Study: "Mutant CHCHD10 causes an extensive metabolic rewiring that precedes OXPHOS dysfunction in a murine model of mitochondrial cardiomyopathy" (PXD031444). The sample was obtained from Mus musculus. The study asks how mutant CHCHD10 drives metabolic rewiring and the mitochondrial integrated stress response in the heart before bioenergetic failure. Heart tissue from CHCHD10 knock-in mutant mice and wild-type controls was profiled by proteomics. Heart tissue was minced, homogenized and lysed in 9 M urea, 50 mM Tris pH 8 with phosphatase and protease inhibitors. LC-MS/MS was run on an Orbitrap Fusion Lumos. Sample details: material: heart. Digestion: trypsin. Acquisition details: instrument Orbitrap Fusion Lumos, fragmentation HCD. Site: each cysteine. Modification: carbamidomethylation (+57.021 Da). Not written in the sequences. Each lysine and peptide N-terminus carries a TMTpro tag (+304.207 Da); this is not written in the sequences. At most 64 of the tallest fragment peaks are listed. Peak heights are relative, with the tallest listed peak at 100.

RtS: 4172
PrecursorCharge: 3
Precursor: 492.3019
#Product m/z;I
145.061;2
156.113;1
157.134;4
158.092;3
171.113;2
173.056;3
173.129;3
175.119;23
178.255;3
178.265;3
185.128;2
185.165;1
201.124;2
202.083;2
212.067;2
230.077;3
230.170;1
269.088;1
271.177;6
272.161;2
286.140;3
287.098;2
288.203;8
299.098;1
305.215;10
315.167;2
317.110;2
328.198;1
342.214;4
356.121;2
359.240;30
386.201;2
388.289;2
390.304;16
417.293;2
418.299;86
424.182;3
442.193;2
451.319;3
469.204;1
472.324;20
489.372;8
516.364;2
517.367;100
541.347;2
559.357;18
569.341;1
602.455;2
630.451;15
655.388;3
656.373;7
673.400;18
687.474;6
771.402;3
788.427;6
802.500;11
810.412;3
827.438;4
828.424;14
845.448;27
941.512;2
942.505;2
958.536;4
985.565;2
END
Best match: LVLGDNSLAIR
Certainty: secure
Alternatives: none
Modified residues: only the fixed ones | Mass error: -0.1 ppm | Matched intensity: 93% | Cleavages seen: 10 of 10 | From protein: Aspartate aminotransferase, cytoplasmic (Got1, P05201) | Position in protein: 87-97 | Precursor neutral mass: 1473.884 Da | Residues whose order the peaks leave open: none
Labelled peaks: 517.367 (b2), 418.299 (b1), 359.240 (y3), 845.448 (y8), 175.119 (y1), 472.324 (y4), 559.357 (y5), 673.400 (y6), 390.304 (a1), 630.451 (b3), 828.424 (y8-NH3), 802.500 (b5), 305.215 (cleaved tag), 489.372 (a2), 288.203 (y2), 656.373 (y6-NH3), 788.427 (y7), 271.177 (y2-NH3), 687.474 (b4), 157.134 (internal LA-CO), 958.536 (y9), 827.438 (y8-H2O), 342.214 (y3-NH3), 771.402 (y7-NH3), 286.140 (internal LGD), 655.388 (y6-H2O), 230.077 (internal DN), 158.092 (y1-NH3), 173.056 (internal GD), 173.129 (internal SL-CO), 185.128 (internal LA), 202.083 (internal NS), 287.098 (internal GDN), 941.512 (y9-NH3), 541.347 (y5-H2O), 171.113 (internal LG), 272.161 (internal SLA), 386.201 (y7-NH3(2+)), 602.455 (a3), 201.124 (internal SL), 315.167 (internal NSL), 985.565 (b7-H2O), 145.061 (internal GD-CO), 317.110 (internal DNS), 299.098 (internal DNS-H2O), 328.198 (y6-H2O(2+))